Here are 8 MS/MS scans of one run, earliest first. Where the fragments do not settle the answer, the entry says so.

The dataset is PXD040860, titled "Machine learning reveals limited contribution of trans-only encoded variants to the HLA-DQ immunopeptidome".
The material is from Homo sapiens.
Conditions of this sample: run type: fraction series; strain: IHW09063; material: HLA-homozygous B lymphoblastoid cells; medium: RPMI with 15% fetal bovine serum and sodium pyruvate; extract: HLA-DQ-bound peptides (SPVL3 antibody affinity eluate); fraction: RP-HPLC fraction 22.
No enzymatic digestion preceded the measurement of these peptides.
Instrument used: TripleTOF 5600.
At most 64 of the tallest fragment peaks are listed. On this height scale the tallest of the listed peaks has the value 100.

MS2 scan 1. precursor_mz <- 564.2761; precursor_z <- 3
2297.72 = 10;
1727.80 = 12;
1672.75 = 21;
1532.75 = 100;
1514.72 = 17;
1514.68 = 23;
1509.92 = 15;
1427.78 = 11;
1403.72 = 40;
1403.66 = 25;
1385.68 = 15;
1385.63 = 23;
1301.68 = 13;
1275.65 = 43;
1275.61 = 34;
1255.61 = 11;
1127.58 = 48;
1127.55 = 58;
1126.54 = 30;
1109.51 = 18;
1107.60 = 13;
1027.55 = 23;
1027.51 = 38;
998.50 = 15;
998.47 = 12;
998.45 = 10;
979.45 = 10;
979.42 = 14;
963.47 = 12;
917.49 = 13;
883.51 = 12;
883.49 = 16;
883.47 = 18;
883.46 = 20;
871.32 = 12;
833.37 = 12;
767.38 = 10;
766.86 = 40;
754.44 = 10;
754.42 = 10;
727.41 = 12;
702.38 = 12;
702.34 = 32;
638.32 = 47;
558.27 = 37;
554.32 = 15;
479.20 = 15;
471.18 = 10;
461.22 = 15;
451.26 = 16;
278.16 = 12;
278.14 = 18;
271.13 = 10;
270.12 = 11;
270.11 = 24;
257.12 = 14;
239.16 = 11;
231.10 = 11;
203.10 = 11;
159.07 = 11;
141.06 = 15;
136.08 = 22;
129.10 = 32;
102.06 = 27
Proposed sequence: GTEQFTAMRDLYMK (prob. 90%)
Modifications: none; Backbone bonds with an ion: 6 of 13; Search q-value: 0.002
Peak assignments:
2297.72 = 10 <?>;
1727.80 = 12 <?>;
1672.75 = 21 <?>;
1532.75 = 100 <y12>;
1514.72 = 17 <y12-H2O>;
1514.68 = 23 <?>;
1509.92 = 15 <?>;
1427.78 = 11 <?>;
1403.72 = 40 <?>;
1403.66 = 25 <y11>;
1385.68 = 15 <y11-H2O>;
1385.63 = 23 <?>;
1301.68 = 13 <?>;
1275.65 = 43 <?>;
1275.61 = 34 <y10>;
1255.61 = 11 <?>;
1127.58 = 48 <?>;
1127.55 = 58 <?>;
1126.54 = 30 <?>;
1109.51 = 18 <?>;
1107.60 = 13 <?>;
1027.55 = 23 <?>;
1027.51 = 38 <y8>;
998.50 = 15 <?>;
998.47 = 12 <?>;
998.45 = 10 <?>;
979.45 = 10 <?>;
979.42 = 14 <?>;
963.47 = 12 <?>;
917.49 = 13 <?>;
883.51 = 12 <?>;
883.49 = 16 <?>;
883.47 = 18 <?>;
883.46 = 20 <?>;
871.32 = 12 <?>;
833.37 = 12 <?>;
767.38 = 10 <?>;
766.86 = 40 <y12++>;
754.44 = 10 <?>;
754.42 = 10 <?>;
727.41 = 12 <?>;
702.38 = 12 <?>;
702.34 = 32 <y11++>;
638.32 = 47 <y10++>;
558.27 = 37 <parent-H2O+++>;
554.32 = 15 <y4>;
479.20 = 15 <?>;
471.18 = 10 <?>;
461.22 = 15 <?>;
451.26 = 16 <?>;
278.16 = 12 <y2>;
278.14 = 18 <?>;
271.13 = 10 <?>;
270.12 = 11 <?>;
270.11 = 24 <b3-H2O>;
257.12 = 14 <?>;
239.16 = 11 <?>;
231.10 = 11 <?>;
203.10 = 11 <?>;
159.07 = 11 <b2>;
141.06 = 15 <b2-H2O>;
136.08 = 22 <imm. Y>;
129.10 = 32 <y1-H2O>;
102.06 = 27 <imm. E>

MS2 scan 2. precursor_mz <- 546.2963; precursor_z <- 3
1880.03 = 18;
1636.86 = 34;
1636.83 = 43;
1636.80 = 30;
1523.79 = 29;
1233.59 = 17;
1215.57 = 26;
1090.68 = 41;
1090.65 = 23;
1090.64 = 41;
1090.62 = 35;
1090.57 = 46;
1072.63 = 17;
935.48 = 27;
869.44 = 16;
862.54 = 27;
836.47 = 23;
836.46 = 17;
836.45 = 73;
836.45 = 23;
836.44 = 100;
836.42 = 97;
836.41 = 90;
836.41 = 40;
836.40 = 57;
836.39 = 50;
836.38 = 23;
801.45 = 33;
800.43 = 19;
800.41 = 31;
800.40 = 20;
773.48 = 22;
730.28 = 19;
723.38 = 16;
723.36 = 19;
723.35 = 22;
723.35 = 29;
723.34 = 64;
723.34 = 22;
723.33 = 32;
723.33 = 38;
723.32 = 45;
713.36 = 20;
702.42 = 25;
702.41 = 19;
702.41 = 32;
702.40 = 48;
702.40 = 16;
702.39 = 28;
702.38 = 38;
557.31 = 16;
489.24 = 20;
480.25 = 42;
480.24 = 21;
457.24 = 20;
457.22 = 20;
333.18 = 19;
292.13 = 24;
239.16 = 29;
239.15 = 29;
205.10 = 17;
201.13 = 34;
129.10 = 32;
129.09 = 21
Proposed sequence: LAKFNQVLDQFGEK (prob. 90%)
Modifications: none; Backbone bonds with an ion: 6 of 13; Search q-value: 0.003
Peak assignments:
1880.03 = 18 <?>;
1636.86 = 34 <parent>;
1636.83 = 43 <?>;
1636.80 = 30 <?>;
1523.79 = 29 <y13>;
1233.59 = 17 <?>;
1215.57 = 26 <?>;
1090.68 = 41 <?>;
1090.65 = 23 <?>;
1090.64 = 41 <?>;
1090.62 = 35 <?>;
1090.57 = 46 <?>;
1072.63 = 17 <?>;
935.48 = 27 <y8>;
869.44 = 16 <?>;
862.54 = 27 <?>;
836.47 = 23 <?>;
836.46 = 17 <?>;
836.45 = 73 <?>;
836.45 = 23 <?>;
836.44 = 100 <?>;
836.42 = 97 <?>;
836.41 = 90 <y7>;
836.41 = 40 <?>;
836.40 = 57 <?>;
836.39 = 50 <?>;
836.38 = 23 <?>;
801.45 = 33 <b7>;
800.43 = 19 <?>;
800.41 = 31 <?>;
800.40 = 20 <?>;
773.48 = 22 <?>;
730.28 = 19 <?>;
723.38 = 16 <?>;
723.36 = 19 <?>;
723.35 = 22 <?>;
723.35 = 29 <?>;
723.34 = 64 <?>;
723.34 = 22 <?>;
723.33 = 32 <?>;
723.33 = 38 <y6>;
723.32 = 45 <?>;
713.36 = 20 <?>;
702.42 = 25 <?>;
702.41 = 19 <?>;
702.41 = 32 <?>;
702.40 = 48 <?>;
702.40 = 16 <b6>;
702.39 = 28 <?>;
702.38 = 38 <?>;
557.31 = 16 <b5-NH3>;
489.24 = 20 <?>;
480.25 = 42 <?>;
480.24 = 21 <y4>;
457.24 = 20 <?>;
457.22 = 20 <?>;
333.18 = 19 <y3>;
292.13 = 24 <?>;
239.16 = 29 <?>;
239.15 = 29 <?>;
205.10 = 17 <?>;
201.13 = 34 <?>;
129.10 = 32 <y1-H2O>;
129.09 = 21 <?>

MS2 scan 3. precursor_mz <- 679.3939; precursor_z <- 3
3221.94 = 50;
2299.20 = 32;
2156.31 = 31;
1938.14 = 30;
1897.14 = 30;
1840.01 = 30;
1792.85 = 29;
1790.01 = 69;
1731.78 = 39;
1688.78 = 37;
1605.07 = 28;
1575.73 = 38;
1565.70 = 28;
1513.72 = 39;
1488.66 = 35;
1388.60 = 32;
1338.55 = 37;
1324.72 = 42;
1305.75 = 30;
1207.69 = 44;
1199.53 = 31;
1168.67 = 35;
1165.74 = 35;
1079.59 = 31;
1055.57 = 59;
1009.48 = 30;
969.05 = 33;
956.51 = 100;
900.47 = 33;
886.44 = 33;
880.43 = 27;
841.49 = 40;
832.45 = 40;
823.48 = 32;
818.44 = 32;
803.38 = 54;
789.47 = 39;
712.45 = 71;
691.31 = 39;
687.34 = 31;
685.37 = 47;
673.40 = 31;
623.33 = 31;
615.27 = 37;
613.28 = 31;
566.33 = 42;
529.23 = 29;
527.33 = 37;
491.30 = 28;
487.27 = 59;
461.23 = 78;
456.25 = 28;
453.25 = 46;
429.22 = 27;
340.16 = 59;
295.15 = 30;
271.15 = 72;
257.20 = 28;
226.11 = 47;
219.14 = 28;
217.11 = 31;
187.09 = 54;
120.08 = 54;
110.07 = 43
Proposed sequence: VFDKLKHLVDEPQNLIK (prob. 99%)
Modifications: none; Backbone bonds with an ion: 9 of 16; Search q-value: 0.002
Peak assignments:
3221.94 = 50 <?>;
2299.20 = 32 <?>;
2156.31 = 31 <?>;
1938.14 = 30 <?>;
1897.14 = 30 <?>;
1840.01 = 30 <?>;
1792.85 = 29 <?>;
1790.01 = 69 <y15>;
1731.78 = 39 <?>;
1688.78 = 37 <?>;
1605.07 = 28 <?>;
1575.73 = 38 <?>;
1565.70 = 28 <?>;
1513.72 = 39 <?>;
1488.66 = 35 <?>;
1388.60 = 32 <?>;
1338.55 = 37 <?>;
1324.72 = 42 <b11>;
1305.75 = 30 <y11>;
1207.69 = 44 <?>;
1199.53 = 31 <?>;
1168.67 = 35 <y10>;
1165.74 = 35 <?>;
1079.59 = 31 <?>;
1055.57 = 59 <y9>;
1009.48 = 30 <?>;
969.05 = 33 <y16++>;
956.51 = 100 <y8>;
900.47 = 33 <?>;
886.44 = 33 <?>;
880.43 = 27 <?>;
841.49 = 40 <y7>;
832.45 = 40 <b14++>;
823.48 = 32 <y7-H2O>;
818.44 = 32 <?>;
803.38 = 54 <?>;
789.47 = 39 <?>;
712.45 = 71 <y6>;
691.31 = 39 <?>;
687.34 = 31 <?>;
685.37 = 47 <?>;
673.40 = 31 <parent-H2O+++>;
623.33 = 31 <?>;
615.27 = 37 <?>;
613.28 = 31 <?>;
566.33 = 42 <int PQNLI>;
529.23 = 29 <?>;
527.33 = 37 <?>;
491.30 = 28 <b8++>;
487.27 = 59 <?>;
461.23 = 78 <?>;
456.25 = 28 <?>;
453.25 = 46 <int PQNL>;
429.22 = 27 <?>;
340.16 = 59 <int PQN>;
295.15 = 30 <?>;
271.15 = 72 <?>;
257.20 = 28 <?>;
226.11 = 47 <?>;
219.14 = 28 <?>;
217.11 = 31 <?>;
187.09 = 54 <?>;
120.08 = 54 <?>;
110.07 = 43 <?>

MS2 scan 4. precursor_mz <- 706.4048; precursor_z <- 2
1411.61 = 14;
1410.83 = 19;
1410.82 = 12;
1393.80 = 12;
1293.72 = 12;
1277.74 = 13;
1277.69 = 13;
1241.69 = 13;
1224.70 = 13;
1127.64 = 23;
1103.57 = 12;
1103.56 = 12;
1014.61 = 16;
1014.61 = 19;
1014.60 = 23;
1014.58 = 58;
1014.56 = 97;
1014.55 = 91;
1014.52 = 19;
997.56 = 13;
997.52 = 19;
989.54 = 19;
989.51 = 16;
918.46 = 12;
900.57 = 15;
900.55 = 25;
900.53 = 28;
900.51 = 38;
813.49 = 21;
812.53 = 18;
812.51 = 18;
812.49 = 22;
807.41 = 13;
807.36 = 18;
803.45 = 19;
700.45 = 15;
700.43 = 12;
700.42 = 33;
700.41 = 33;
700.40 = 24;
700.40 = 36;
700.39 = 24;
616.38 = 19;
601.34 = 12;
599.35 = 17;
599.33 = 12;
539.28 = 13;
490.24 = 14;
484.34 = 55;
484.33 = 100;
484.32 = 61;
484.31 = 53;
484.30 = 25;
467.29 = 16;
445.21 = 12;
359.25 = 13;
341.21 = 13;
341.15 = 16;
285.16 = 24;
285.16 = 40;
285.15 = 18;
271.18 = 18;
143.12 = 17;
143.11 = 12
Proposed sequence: AVNLNSITDPVLR (prob. 99%)
Modifications: none; Backbone bonds with an ion: 8 of 12; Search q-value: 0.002
Peak assignments:
1411.61 = 14 <?>;
1410.83 = 19 <?>;
1410.82 = 12 <?>;
1393.80 = 12 <?>;
1293.72 = 12 <?>;
1277.74 = 13 <?>;
1277.69 = 13 <?>;
1241.69 = 13 <y11>;
1224.70 = 13 <?>;
1127.64 = 23 <y10>;
1103.57 = 12 <?>;
1103.56 = 12 <?>;
1014.61 = 16 <?>;
1014.61 = 19 <?>;
1014.60 = 23 <?>;
1014.58 = 58 <?>;
1014.56 = 97 <y9>;
1014.55 = 91 <?>;
1014.52 = 19 <?>;
997.56 = 13 <?>;
997.52 = 19 <y9-NH3>;
989.54 = 19 <?>;
989.51 = 16 <?>;
918.46 = 12 <?>;
900.57 = 15 <?>;
900.55 = 25 <?>;
900.53 = 28 <?>;
900.51 = 38 <y8>;
813.49 = 21 <y7>;
812.53 = 18 <?>;
812.51 = 18 <?>;
812.49 = 22 <?>;
807.41 = 13 <?>;
807.36 = 18 <?>;
803.45 = 19 <?>;
700.45 = 15 <?>;
700.43 = 12 <?>;
700.42 = 33 <?>;
700.41 = 33 <?>;
700.40 = 24 <?>;
700.40 = 36 <y6>;
700.39 = 24 <?>;
616.38 = 19 <?>;
601.34 = 12 <?>;
599.35 = 17 <y5>;
599.33 = 12 <b6>;
539.28 = 13 <?>;
490.24 = 14 <?>;
484.34 = 55 <?>;
484.33 = 100 <y4>;
484.32 = 61 <?>;
484.31 = 53 <?>;
484.30 = 25 <?>;
467.29 = 16 <y4-NH3>;
445.21 = 12 <?>;
359.25 = 13 <?>;
341.21 = 13 <?>;
341.15 = 16 <?>;
285.16 = 24 <?>;
285.16 = 40 <b3>;
285.15 = 18 <?>;
271.18 = 18 <y2-NH3>;
143.12 = 17 <a2>;
143.11 = 12 <?>

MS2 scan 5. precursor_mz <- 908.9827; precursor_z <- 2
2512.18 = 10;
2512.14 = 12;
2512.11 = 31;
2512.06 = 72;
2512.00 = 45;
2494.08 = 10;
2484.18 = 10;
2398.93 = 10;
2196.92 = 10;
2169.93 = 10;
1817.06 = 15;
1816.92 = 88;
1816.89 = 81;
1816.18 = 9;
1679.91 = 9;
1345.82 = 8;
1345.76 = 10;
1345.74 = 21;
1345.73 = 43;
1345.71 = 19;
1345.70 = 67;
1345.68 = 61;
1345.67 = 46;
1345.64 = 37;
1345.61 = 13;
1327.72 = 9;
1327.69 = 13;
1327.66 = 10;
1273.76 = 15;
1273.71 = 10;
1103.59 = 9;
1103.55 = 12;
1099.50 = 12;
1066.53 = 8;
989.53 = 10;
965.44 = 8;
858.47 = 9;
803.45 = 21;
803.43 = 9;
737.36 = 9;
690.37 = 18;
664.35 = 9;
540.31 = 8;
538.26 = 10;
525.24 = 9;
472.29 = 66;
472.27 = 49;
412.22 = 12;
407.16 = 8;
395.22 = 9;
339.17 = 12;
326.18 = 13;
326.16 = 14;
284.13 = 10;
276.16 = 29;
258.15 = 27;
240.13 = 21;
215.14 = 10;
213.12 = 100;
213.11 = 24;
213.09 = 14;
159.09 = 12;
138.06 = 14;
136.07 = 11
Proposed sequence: ELNADLFRGTLDPVEK (prob. 60%); anything else (prob. 40%)
Peak assignments:
2512.18 = 10 <?>;
2512.14 = 12 <?>;
2512.11 = 31 <?>;
2512.06 = 72 <?>;
2512.00 = 45 <?>;
2494.08 = 10 <?>;
2484.18 = 10 <?>;
2398.93 = 10 <?>;
2196.92 = 10 <?>;
2169.93 = 10 <?>;
1817.06 = 15 <?>;
1816.92 = 88 <parent>;
1816.89 = 81 <?>;
1816.18 = 9 <?>;
1679.91 = 9 <?>;
1345.82 = 8 <?>;
1345.76 = 10 <?>;
1345.74 = 21 <?>;
1345.73 = 43 <?>;
1345.71 = 19 <?>;
1345.70 = 67 <?>;
1345.68 = 61 <b12>;
1345.67 = 46 <?>;
1345.64 = 37 <?>;
1345.61 = 13 <?>;
1327.72 = 9 <?>;
1327.69 = 13 <?>;
1327.66 = 10 <b12-H2O>;
1273.76 = 15 <?>;
1273.71 = 10 <?>;
1103.59 = 9 <?>;
1103.55 = 12 <?>;
1099.50 = 12 <?>;
1066.53 = 8 <?>;
989.53 = 10 <?>;
965.44 = 8 <?>;
858.47 = 9 <y8>;
803.45 = 21 <?>;
803.43 = 9 <?>;
737.36 = 9 <?>;
690.37 = 18 <?>;
664.35 = 9 <b12-H2O++>;
540.31 = 8 <?>;
538.26 = 10 <?>;
525.24 = 9 <b5-H2O>;
472.29 = 66 <?>;
472.27 = 49 <y4>;
412.22 = 12 <?>;
407.16 = 8 <?>;
395.22 = 9 <?>;
339.17 = 12 <b3-H2O>;
326.18 = 13 <?>;
326.16 = 14 <?>;
284.13 = 10 <?>;
276.16 = 29 <y2>;
258.15 = 27 <y2-H2O>;
240.13 = 21 <?>;
215.14 = 10 <a2>;
213.12 = 100 <?>;
213.11 = 24 <?>;
213.09 = 14 <?>;
159.09 = 12 <?>;
138.06 = 14 <?>;
136.07 = 11 <?>

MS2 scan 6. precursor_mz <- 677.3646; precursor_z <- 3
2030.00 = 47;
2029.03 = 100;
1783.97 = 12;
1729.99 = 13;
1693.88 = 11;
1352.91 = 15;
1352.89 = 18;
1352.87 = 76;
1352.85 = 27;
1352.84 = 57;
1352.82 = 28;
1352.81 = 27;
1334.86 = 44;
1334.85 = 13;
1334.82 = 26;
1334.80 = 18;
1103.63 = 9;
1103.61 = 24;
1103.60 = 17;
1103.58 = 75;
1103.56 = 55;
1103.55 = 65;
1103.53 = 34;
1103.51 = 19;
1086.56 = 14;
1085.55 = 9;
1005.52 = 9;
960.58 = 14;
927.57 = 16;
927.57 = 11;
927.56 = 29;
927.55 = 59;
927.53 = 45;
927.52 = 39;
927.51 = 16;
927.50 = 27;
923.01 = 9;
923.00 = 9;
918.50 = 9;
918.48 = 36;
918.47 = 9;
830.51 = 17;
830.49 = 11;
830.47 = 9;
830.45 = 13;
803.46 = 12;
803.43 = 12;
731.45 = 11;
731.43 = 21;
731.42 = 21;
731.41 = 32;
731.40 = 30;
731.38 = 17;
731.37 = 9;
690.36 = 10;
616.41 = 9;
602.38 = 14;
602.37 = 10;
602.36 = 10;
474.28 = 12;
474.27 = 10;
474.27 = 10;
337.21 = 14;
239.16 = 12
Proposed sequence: NADLFRGTLDPVEKALRD (prob. 90%)
Modifications: none; Backbone bonds with an ion: 7 of 17; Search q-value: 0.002
Peak assignments:
2030.00 = 47 <?>;
2029.03 = 100 <?>;
1783.97 = 12 <?>;
1729.99 = 13 <y15>;
1693.88 = 11 <?>;
1352.91 = 15 <?>;
1352.89 = 18 <?>;
1352.87 = 76 <?>;
1352.85 = 27 <?>;
1352.84 = 57 <?>;
1352.82 = 28 <?>;
1352.81 = 27 <?>;
1334.86 = 44 <?>;
1334.85 = 13 <?>;
1334.82 = 26 <?>;
1334.80 = 18 <?>;
1103.63 = 9 <?>;
1103.61 = 24 <?>;
1103.60 = 17 <?>;
1103.58 = 75 <?>;
1103.56 = 55 <?>;
1103.55 = 65 <b10>;
1103.53 = 34 <?>;
1103.51 = 19 <?>;
1086.56 = 14 <?>;
1085.55 = 9 <b10-H2O>;
1005.52 = 9 <?>;
960.58 = 14 <?>;
927.57 = 16 <?>;
927.57 = 11 <?>;
927.56 = 29 <?>;
927.55 = 59 <?>;
927.53 = 45 <?>;
927.52 = 39 <y8>;
927.51 = 16 <?>;
927.50 = 27 <?>;
923.01 = 9 <?>;
923.00 = 9 <y16++>;
918.50 = 9 <?>;
918.48 = 36 <?>;
918.47 = 9 <?>;
830.51 = 17 <?>;
830.49 = 11 <?>;
830.47 = 9 <y7>;
830.45 = 13 <?>;
803.46 = 12 <?>;
803.43 = 12 <?>;
731.45 = 11 <?>;
731.43 = 21 <?>;
731.42 = 21 <?>;
731.41 = 32 <y6>;
731.40 = 30 <?>;
731.38 = 17 <?>;
731.37 = 9 <?>;
690.36 = 10 <?>;
616.41 = 9 <?>;
602.38 = 14 <?>;
602.37 = 10 <?>;
602.36 = 10 <y5>;
474.28 = 12 <?>;
474.27 = 10 <?>;
474.27 = 10 <y4>;
337.21 = 14 <?>;
239.16 = 12 <?>

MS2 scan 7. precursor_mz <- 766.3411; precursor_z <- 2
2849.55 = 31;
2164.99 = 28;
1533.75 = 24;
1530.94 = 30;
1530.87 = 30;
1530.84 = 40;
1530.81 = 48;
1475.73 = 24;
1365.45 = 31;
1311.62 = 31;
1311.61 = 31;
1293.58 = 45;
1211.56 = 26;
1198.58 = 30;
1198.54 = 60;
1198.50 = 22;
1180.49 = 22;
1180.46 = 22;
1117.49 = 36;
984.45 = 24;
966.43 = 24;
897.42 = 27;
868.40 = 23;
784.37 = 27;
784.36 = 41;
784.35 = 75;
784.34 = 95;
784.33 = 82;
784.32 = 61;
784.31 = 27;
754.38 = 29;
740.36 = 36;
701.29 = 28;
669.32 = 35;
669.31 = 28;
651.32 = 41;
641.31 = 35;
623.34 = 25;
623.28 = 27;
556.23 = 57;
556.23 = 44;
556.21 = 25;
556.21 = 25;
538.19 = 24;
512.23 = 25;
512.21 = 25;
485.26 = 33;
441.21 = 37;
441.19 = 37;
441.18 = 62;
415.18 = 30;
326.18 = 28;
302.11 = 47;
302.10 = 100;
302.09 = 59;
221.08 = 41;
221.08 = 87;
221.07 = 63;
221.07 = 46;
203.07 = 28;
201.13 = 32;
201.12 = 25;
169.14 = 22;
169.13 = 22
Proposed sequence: DGELPVEDDIDLSD (prob. 90%)
Modifications: none; Backbone bonds with an ion: 6 of 13; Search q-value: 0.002
Peak assignments:
2849.55 = 31 <?>;
2164.99 = 28 <?>;
1533.75 = 24 <?>;
1530.94 = 30 <?>;
1530.87 = 30 <?>;
1530.84 = 40 <?>;
1530.81 = 48 <?>;
1475.73 = 24 <?>;
1365.45 = 31 <?>;
1311.62 = 31 <?>;
1311.61 = 31 <b12>;
1293.58 = 45 <b12-H2O>;
1211.56 = 26 <?>;
1198.58 = 30 <?>;
1198.54 = 60 <?>;
1198.50 = 22 <b11>;
1180.49 = 22 <b11-H2O>;
1180.46 = 22 <?>;
1117.49 = 36 <y10>;
984.45 = 24 <?>;
966.43 = 24 <?>;
897.42 = 27 <?>;
868.40 = 23 <?>;
784.37 = 27 <?>;
784.36 = 41 <?>;
784.35 = 75 <?>;
784.34 = 95 <?>;
784.33 = 82 <?>;
784.32 = 61 <?>;
784.31 = 27 <?>;
754.38 = 29 <?>;
740.36 = 36 <b7>;
701.29 = 28 <?>;
669.32 = 35 <?>;
669.31 = 28 <?>;
651.32 = 41 <?>;
641.31 = 35 <?>;
623.34 = 25 <?>;
623.28 = 27 <?>;
556.23 = 57 <?>;
556.23 = 44 <?>;
556.21 = 25 <?>;
556.21 = 25 <?>;
538.19 = 24 <?>;
512.23 = 25 <b5>;
512.21 = 25 <?>;
485.26 = 33 <?>;
441.21 = 37 <?>;
441.19 = 37 <?>;
441.18 = 62 <?>;
415.18 = 30 <b4>;
326.18 = 28 <?>;
302.11 = 47 <?>;
302.10 = 100 <b3>;
302.09 = 59 <?>;
221.08 = 41 <?>;
221.08 = 87 <y2>;
221.07 = 63 <?>;
221.07 = 46 <?>;
203.07 = 28 <?>;
201.13 = 32 <?>;
201.12 = 25 <?>;
169.14 = 22 <?>;
169.13 = 22 <?>

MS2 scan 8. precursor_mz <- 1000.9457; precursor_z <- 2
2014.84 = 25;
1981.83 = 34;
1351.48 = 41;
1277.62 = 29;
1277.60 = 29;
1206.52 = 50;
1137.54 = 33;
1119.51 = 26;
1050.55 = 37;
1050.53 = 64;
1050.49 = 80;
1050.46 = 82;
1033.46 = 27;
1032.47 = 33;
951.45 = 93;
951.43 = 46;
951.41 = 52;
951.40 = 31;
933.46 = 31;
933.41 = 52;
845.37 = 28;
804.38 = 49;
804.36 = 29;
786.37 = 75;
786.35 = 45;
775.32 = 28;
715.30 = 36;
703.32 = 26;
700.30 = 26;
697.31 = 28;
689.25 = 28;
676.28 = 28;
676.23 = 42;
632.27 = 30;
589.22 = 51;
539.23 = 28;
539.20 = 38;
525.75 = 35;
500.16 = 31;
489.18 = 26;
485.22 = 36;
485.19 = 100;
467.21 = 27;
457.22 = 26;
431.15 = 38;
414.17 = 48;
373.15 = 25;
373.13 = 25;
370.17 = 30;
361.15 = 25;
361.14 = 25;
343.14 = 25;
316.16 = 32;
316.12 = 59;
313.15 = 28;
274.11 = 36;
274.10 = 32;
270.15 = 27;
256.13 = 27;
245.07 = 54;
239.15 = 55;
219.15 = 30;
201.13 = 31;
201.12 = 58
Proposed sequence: APTNGDFTFVSSADAEDLSG (prob. 90%)
Modifications: none; Backbone bonds with an ion: 6 of 19; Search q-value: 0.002
Peak assignments:
2014.84 = 25 <?>;
1981.83 = 34 <?>;
1351.48 = 41 <?>;
1277.62 = 29 <?>;
1277.60 = 29 <b13-H2O>;
1206.52 = 50 <b12-H2O>;
1137.54 = 33 <b11>;
1119.51 = 26 <b11-H2O>;
1050.55 = 37 <?>;
1050.53 = 64 <?>;
1050.49 = 80 <b10>;
1050.46 = 82 <y11>;
1033.46 = 27 <b10-NH3>;
1032.47 = 33 <b10-H2O>;
951.45 = 93 <?>;
951.43 = 46 <?>;
951.41 = 52 <b9>;
951.40 = 31 <y10>;
933.46 = 31 <?>;
933.41 = 52 <b9-H2O>;
845.37 = 28 <?>;
804.38 = 49 <?>;
804.36 = 29 <b8>;
786.37 = 75 <?>;
786.35 = 45 <b8-H2O>;
775.32 = 28 <?>;
715.30 = 36 <?>;
703.32 = 26 <b7>;
700.30 = 26 <?>;
697.31 = 28 <?>;
689.25 = 28 <?>;
676.28 = 28 <?>;
676.23 = 42 <?>;
632.27 = 30 <int PTNGDF>;
589.22 = 51 <?>;
539.23 = 28 <?>;
539.20 = 38 <b6-NH3>;
525.75 = 35 <?>;
500.16 = 31 <?>;
489.18 = 26 <?>;
485.22 = 36 <?>;
485.19 = 100 <int PTNGD>;
467.21 = 27 <?>;
457.22 = 26 <?>;
431.15 = 38 <int DAED>;
414.17 = 48 <?>;
373.15 = 25 <?>;
373.13 = 25 <?>;
370.17 = 30 <int PTNG>;
361.15 = 25 <?>;
361.14 = 25 <int SSAD>;
343.14 = 25 <?>;
316.16 = 32 <int DLS>;
316.12 = 59 <int DAE>;
313.15 = 28 <int PTN>;
274.11 = 36 <?>;
274.10 = 32 <?>;
270.15 = 27 <b3>;
256.13 = 27 <?>;
245.07 = 54 <?>;
239.15 = 55 <?>;
219.15 = 30 <?>;
201.13 = 31 <?>;
201.12 = 58 <?>